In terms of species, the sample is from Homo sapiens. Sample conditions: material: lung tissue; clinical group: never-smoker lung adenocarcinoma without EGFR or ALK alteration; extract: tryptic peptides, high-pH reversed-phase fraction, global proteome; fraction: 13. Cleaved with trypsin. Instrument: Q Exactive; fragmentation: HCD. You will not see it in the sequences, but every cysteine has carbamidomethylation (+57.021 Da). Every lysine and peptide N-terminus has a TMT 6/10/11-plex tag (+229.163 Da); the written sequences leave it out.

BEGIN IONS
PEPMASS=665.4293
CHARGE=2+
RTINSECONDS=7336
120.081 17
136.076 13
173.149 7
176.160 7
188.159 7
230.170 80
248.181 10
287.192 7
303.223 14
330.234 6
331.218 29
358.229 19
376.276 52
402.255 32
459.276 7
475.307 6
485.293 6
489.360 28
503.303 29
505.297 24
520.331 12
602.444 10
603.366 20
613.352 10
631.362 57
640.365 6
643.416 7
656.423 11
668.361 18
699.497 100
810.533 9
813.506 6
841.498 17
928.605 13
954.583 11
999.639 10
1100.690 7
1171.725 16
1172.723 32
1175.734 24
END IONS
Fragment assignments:
| m/z | ion |
|---|---|
| 376.28 | y1 |
| 489.36 | y2 |
| 602.44 | y3 |
| 699.50 | y4 |
| 928.61 | y6 |
| 999.64 | y7 |
| 331.22 | b1 |
| 402.26 | b2 |
| 503.30 | b3 |
| 631.36 | b4 |
| 841.50 | b6 |
| 954.58 | b7 |
| 810.53 | y5-NH3 |
| 485.29 | b3-H2O |
| 613.35 | b4-H2O |
| 303.22 | a1 |
| 475.31 | a3 |
| 603.37 | a4 |
| 813.51 | a6 |
| 656.42 | precursor-H2O++ |
| 230.17 | whole tag |
Proposed sequence: TATQPLLK
Certainty: confident, 99%
Modified residues: only the fixed ones | Molecular formula: C55[13C]8H110N12[15N]2O16 | Intensity explained: 69% | Bond coverage: 7 of 7 | Protein: Solute carrier family 12 member 2 (SLC12A2, P55011) | Residues: 984-991 | Organism: Homo sapiens | Neutral mass: 1328.844 Da | Residues whose order the peaks leave open: none